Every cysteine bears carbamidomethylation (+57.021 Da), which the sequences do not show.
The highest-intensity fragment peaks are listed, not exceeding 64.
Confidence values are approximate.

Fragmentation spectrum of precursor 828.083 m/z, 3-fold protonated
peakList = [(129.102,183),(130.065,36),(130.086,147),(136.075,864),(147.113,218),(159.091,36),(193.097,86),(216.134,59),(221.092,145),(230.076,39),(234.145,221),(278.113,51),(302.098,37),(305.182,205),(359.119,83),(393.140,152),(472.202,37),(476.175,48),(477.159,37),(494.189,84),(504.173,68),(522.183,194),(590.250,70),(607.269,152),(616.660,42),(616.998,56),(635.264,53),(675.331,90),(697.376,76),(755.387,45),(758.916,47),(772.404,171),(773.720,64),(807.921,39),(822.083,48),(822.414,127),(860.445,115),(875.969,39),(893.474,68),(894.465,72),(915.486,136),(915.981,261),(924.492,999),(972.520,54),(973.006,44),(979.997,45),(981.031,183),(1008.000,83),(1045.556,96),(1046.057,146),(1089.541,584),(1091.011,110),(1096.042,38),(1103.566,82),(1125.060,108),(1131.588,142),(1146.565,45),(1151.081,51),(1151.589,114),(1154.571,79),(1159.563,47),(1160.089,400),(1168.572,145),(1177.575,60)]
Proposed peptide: YGGDEIPFSPYRVRAVPTGDASK [99%]
Monoisotopic mass: 2481.2288 Da
Matched intensity: 81%
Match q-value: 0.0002
From protein: Filamin-A (FLNA, P21333)
Position in protein: 1622-1644
Protein's organism: Homo sapiens
Measured neutral mass: 2481.227 Da
Order taken from the database: F8-S9, P10-V16, P17-D20
Assigned peaks:
  129.102 y1-H2O
  130.086 y1-NH3
  136.075 imm Y
  147.113 y1
  193.097 a2
  216.134 y2-H2O
  221.092 b2
  230.076 internal GGD
  234.145 y2
  278.113 b3
  302.098 internal GDE
  305.182 y3
  359.119 internal GGDE
  393.140 b4
  494.189 a5
  504.173 b5-H2O
  522.183 b5
  607.269 a6
  635.264 b6
  675.331 y7
  758.916 y14(2+)
  822.083 prec-H2O(3+)
  822.414 prec-NH3(3+)
  875.969 y16(2+)
  915.486 y17-H2O(2+)
  915.981 y17-NH3(2+)
  924.492 y17(2+)
  972.520 y18-NH3(2+)
  981.031 y18(2+)
  1045.556 y19(2+)
  1046.057 y19(2+)+i
  1089.541 b20(2+)
  1125.060 b21(2+)
  1131.588 y21(2+)
  1151.081 y22-H2O(2+)
  1151.589 y22-NH3(2+)
  1159.563 b22-H2O(2+)
  1160.089 y22(2+)
  1168.572 b22(2+)

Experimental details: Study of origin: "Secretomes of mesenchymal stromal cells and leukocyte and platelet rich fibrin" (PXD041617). Organism of origin: Homo sapiens. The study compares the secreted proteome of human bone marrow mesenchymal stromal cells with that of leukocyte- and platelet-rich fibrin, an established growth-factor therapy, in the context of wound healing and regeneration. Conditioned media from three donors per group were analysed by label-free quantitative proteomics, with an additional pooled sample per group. Recorded for this sample: material: L-PRF conditioned medium; extract: conditioned medium, 3 kDa ultrafiltration. Protein cleavage by trypsin. Fragmentation: HCD; instrument: LTQ Orbitrap Elite.